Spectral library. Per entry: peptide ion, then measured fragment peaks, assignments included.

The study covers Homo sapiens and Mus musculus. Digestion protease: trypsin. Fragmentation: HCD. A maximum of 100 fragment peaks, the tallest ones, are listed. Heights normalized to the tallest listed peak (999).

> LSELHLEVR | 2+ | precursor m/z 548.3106
(101.071,138)
(102.055,462) E immonium
(104.053,184)
(110.072,999) H immonium
(112.087,127) R-NH3 immonium
(115.087,78)
(120.081,426)
(127.087,90)
(129.066,42)
(129.102,827)
(130.050,75)
(130.086,561)
(133.043,100)
(136.076,412)
(141.102,102)
(143.118,563)
(147.113,486)
(155.081,96)
(155.118,100)
(157.097,66)
(158.092,160) y1-NH3
(159.092,244)
(166.061,74)
(167.081,42)
(167.093,42)
(169.097,127)
(169.133,117)
(171.077,100)
(171.113,45)
(173.128,406) a2
(175.119,661) y1
(178.134,98)
(183.113,386) b2-H2O
(183.148,74)
(185.055,33)
(185.092,78)
(186.123,95)
(187.144,164)
(189.086,115) int(SE-CO)
(197.128,149)
(199.071,102) int(SE-H2O)
(201.123,415) b2
(204.134,33)
(211.143,69)
(213.086,69)
(214.118,32)
(215.140,167) int(EL-CO)
(216.098,43)
(217.082,255) int(SE)
(223.155,175) int(LH-CO)
(225.098,67)
(226.118,86)
(233.165,38)
(243.132,59) int(EL)
(244.164,60)
(246.127,70)
(246.156,107)
(247.110,68)
(251.150,296) int(LH)
(255.145,42)
(257.160,67) y2-NH3
(258.145,37)
(260.196,33)
(267.109,40)
(272.170,82)
(274.187,906) y2
(312.155,445) b3-H2O
(327.190,256) y5 2+
(330.166,240) b3
(362.181,116) int(ELH-H2O)
(380.191,131) int(ELH)
(383.731,83) y6 2+
(403.229,330) y3
(439.239,83)
(467.224,70) int(SELH)
(472.287,108)
(491.770,168) y8 2+
(499.292,36) y4-NH3
(516.313,724) y4
(552.314,105) a5
(580.307,95) b5
(613.291,36)
(647.323,42)
(653.372,915) y5
(658.352,140)
(672.331,37)
(692.812,76)
(709.348,75)
(729.388,113)
(730.380,74)
(733.411,85)
(761.405,79)
(766.459,384) y6
(828.451,38)
(837.437,33)
(877.476,74)
(895.494,265) y7
(925.504,115)
(947.473,36)
(982.528,263) y8
Probability correct: 0.99

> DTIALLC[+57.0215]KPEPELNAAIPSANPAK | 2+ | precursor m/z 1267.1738
(110.071,22)
(129.103,107) y1-H2O
(130.086,30) y1-NH3
(133.043,32) C(cam) immonium
(136.076,35)
(138.055,44)
(140.799,24)
(140.855,32)
(147.113,73) y1
(168.064,24)
(169.097,29) int(PA)
(175.119,28)
(185.129,28) int(IA)
(204.087,32)
(204.133,24)
(212.101,25) int(NP)
(217.082,30) b2
(218.150,40) y2
(227.103,27) int(PE)
(256.128,24) int(PSA)
(271.123,42)
(272.105,35)
(274.122,121) int(LC[+57.0215])
(286.175,22) int(TIA)
(289.133,192) int(C[+57.0215]K)
(297.191,40) y3-H2O
(298.212,32) int(IAL)
(312.156,113) b3-H2O
(315.203,351) y3
(330.166,153) b3
(367.195,26)
(370.172,135) int(PSAN)
(383.192,51) b4-H2O
(387.208,47) int(LLC[+57.0215])
(401.203,446) b4
(402.213,118)
(412.221,38) y4-NH3
(413.240,26)
(429.246,113) y4
(458.242,25) int(ALLC[+57.0215])
(469.266,39)
(486.294,74) a5
(496.276,129) b5-H2O
(500.282,51) y5
(514.288,355) b5
(521.235,25)
(538.259,44) int(PSANPA)
(566.283,20) int(PEPEL)
(582.353,20)
(587.321,27) y6
(596.309,29)
(599.375,22) a6
(609.361,82) b6-H2O
(627.371,173) b6
(628.389,32)
(656.305,22)
(666.359,49) y7-H2O
(667.340,88) y7-NH3
(674.316,33)
(684.367,999) y7
(709.384,27)
(769.389,31) b7-H2O
(787.402,64) b7
(797.453,111) y8
(805.367,29)
(822.395,34)
(833.430,47) b15 2+
(868.490,50) y9
(869.474,23)
(873.975,43) y17 2+
(935.484,72)
(939.530,43) y10
(953.990,36) y18 2+
(1010.526,34) y19 2+
(1011.014,32)
(1053.558,38)
(1063.582,59)
(1067.076,24) y20 2+
(1102.597,31) y21 2+
(1110.541,26)
(1141.593,80) b10
(1166.656,29) y12
(1167.644,22)
(1223.606,69)
(1258.198,31)
(1258.667,59) parent-NH3 2+
(1336.696,33)
(1392.749,143) y14
(1421.751,44)
(1521.795,25) y15
(1601.819,28) y16-NH3
(1618.846,417) y16
(1736.913,36)
(1746.937,55) y17
(1821.979,21) a17
(1849.974,140) b17
(1906.969,69) y18
(2020.067,37) y19
(2021.018,31)
(2219.125,22) b21
Probability correct: 0.99

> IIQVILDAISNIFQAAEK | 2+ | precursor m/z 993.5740
(101.072,297) Q immonium
(110.072,53)
(115.087,85) int(AA-CO)
(120.081,314) F immonium
(121.032,37)
(129.102,222) y1-H2O
(130.086,95) y1-NH3
(133.086,142)
(136.075,95)
(143.082,40) int(AA)
(143.118,45)
(145.068,193)
(147.047,395)
(147.113,170) y1
(169.097,36)
(173.129,35) int(IS-CO)
(175.120,88)
(183.113,93) int(IS-H2O)
(185.092,50)
(185.165,36) int(VI-CO)
(189.094,91)
(191.074,52)
(199.180,224) a2
(200.103,41) int(QA)
(200.139,147) int(QV-CO)
(201.123,89) int(IS)
(212.103,129)
(213.159,85) int(VI)
(219.082,67)
(226.119,38)
(227.176,303) b2
(228.134,316) int(QV)
(241.155,38)
(242.149,170) int(IQ)
(254.149,55)
(258.144,48) y2-H2O
(270.145,37)
(276.157,45) y2
(295.140,165)
(296.197,43)
(300.154,40) int(LDA)
(313.150,199)
(315.165,43) int(ISN)
(324.191,38)
(326.243,54) int(VIL)
(329.193,125)
(341.219,363) int(IQV)
(347.191,120) y3
(353.219,119)
(355.234,999) b3
(369.214,39)
(381.212,52)
(394.207,49)
(412.216,43)
(418.228,204) y4
(426.307,91) a4
(437.274,45) b4-NH3
(454.303,739) b4
(466.302,42)
(525.317,133)
(529.262,36) y5-NH3
(539.389,47) a5
(546.288,160) y5
(567.388,268) b5
(650.321,48)
(693.359,278) y6
(694.349,42)
(710.406,38)
(753.448,107)
(795.485,50) b7
(798.436,51)
(866.521,93) b8
(889.466,37)
(910.462,38)
(920.468,126) y8
(939.985,38)
(943.463,36)
(1001.480,37)
(1007.513,416) y9
(1013.508,42)
(1054.576,55)
(1055.580,94)
(1120.604,230) y10
(1121.590,125)
(1123.518,39)
(1191.648,203) y11
(1192.632,146)
(1201.661,184)
(1220.963,43)
(1224.639,37)
(1297.702,42)
(1306.661,353) y12
(1319.652,40)
(1364.680,39)
(1419.748,321) y13
(1467.745,46)
(1515.804,39) y14-NH3
(1532.839,190) y14
(1533.803,137)
(1631.934,72)
Probability correct: 0.90

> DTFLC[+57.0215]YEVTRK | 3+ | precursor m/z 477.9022
(100.076,37)
(101.071,83)
(102.056,48) E immonium
(103.054,37)
(110.072,85)
(111.056,27)
(116.017,40)
(120.081,999) F immonium
(126.055,187)
(128.107,40)
(129.066,72)
(129.102,108) y1-H2O
(130.087,61) y1-NH3
(131.118,137)
(133.043,205) C(cam) immonium
(136.076,303) Y immonium
(143.081,20)
(144.066,618)
(147.113,79) y1
(153.066,27)
(155.117,21)
(157.133,44)
(161.092,38)
(170.092,47)
(171.076,169)
(171.149,21)
(173.128,538) int(VT-CO)
(175.119,83)
(182.129,29)
(183.113,52) int(VT-H2O)
(185.128,26)
(185.165,35)
(187.144,39)
(189.087,496) a2
(190.035,59)
(199.071,76) b2-H2O
(200.139,22)
(201.123,104) int(VT)
(215.139,28)
(217.082,143) b2
(221.128,95) int(TF-CO)
(231.113,29) int(TF-H2O)
(233.093,22)
(233.165,360) int(FL-CO)
(242.113,70)
(246.127,48) int(LC[+57.0215]-CO)
(246.155,24)
(249.123,30) int(TF)
(249.160,31)
(251.150,25)
(257.095,39)
(259.108,25)
(260.125,35)
(261.160,77) int(FL)
(268.165,21)
(274.121,127) int(LC[+57.0215])
(276.167,50)
(279.079,36)
(293.113,35) int(YE)
(296.106,202) int(C[+57.0215]Y-CO)
(301.128,20)
(303.212,32) y2
(318.145,48)
(324.101,51) int(C[+57.0215]Y)
(330.182,30)
(343.161,52)
(346.139,82) b3-H2O
(359.240,27)
(364.150,33) b3
(375.233,68)
(387.235,26) y3-NH3
(404.261,146) y3
(421.189,60) int(FLC[+57.0215])
(453.144,58) int(C[+57.0215]YE)
(469.240,22)
(469.726,31) y7-NH3 2+
(496.298,74)
(503.329,245) y4
(504.275,62)
(534.778,56) y8 2+
(574.357,21)
(614.363,48) y5-H2O
(615.356,28)
(632.373,296) y5
(649.328,22)
(659.361,140)
(667.341,86)
(679.381,24)
(728.359,32)
(758.430,157)
(778.412,25) y6-NH3
(795.435,373) y6
(809.358,25)
(827.368,70)
(871.513,67)
(938.450,35)
(955.466,312) y7
(972.558,45)
(1043.605,28)
(1068.556,30) y8
Probability correct: 0.99